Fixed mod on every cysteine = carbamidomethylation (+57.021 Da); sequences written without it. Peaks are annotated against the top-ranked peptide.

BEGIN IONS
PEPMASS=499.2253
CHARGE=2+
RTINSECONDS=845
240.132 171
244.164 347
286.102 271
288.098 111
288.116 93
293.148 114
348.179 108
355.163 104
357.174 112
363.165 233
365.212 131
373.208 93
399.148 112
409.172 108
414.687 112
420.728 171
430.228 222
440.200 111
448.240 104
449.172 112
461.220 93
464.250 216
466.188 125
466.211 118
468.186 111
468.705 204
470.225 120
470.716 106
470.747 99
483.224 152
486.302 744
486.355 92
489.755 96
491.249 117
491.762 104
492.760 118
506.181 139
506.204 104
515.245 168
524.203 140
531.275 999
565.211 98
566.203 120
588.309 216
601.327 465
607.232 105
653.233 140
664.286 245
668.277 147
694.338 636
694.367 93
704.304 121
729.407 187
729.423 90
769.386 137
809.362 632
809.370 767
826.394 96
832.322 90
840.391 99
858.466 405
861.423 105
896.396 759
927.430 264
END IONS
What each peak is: [(244.16, "y2"), (286.10, "b3-H2O"), (288.12, "internal TGQ(+0.98)"), (373.21, "y3"), (430.23, "y4"), (531.28, "y5"), (607.23, "b6-H2O"), (694.34, "y6"), (809.37, "y7"), (896.40, "y8")]
First choice: TSDYTGQ(+0.98)PK (99%)
Error: -4.0 ppm; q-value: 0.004; Taxon: Caulobacter vibrioides; Neutral mass: 996.436 Da; Residues the ladder does not order: P8-K9

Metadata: The biological material was derived from Caulobacter vibrioides NA1000. Sample details: strain: NA1000; medium: PYE. Digestion protease: trypsin. The experiment used timsTOF Pro as its mass spectrometer.